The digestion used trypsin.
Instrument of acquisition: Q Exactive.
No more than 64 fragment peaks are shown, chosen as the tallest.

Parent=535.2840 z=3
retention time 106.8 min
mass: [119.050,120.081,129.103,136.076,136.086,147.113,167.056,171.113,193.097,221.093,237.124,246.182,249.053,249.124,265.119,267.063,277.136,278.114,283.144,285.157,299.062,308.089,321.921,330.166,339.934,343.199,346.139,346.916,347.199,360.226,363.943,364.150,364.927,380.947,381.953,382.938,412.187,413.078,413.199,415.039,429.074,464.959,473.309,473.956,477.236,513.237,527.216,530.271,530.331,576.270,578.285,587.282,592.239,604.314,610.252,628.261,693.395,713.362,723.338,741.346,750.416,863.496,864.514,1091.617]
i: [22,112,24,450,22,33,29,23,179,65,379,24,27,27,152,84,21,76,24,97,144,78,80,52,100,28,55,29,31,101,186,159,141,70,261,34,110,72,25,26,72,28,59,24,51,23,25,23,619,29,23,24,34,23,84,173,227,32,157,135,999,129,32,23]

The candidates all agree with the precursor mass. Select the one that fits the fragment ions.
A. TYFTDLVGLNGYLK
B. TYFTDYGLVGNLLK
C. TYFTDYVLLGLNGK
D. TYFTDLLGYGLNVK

TYFTDLLGYGLNVK, option D.

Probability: 99%
Peaks accounted for:
imm. F	120.081
y1-H2O	129.103
imm. Y	136.076
y1	147.113
int. LG	171.113
int. GY-CO	193.097
int. GY	221.093
a2	237.124
y2	246.182
int. FT	249.124
b2	265.119
int. GYG	278.114
int. GLN	285.157
int. TDL	330.166
y3-NH3	343.199
int. FTD-H2O	346.139
y6++	347.199
y3	360.226
int. FTD	364.150
b3	412.187
y4	473.309
int. FTDL	477.236
b4	513.237
int. YFTD	527.216
y5	530.331
b5-H2O	610.252
b5	628.261
y6	693.395
b6-H2O	723.338
b6	741.346
y7	750.416
y8	863.496
y10	1091.617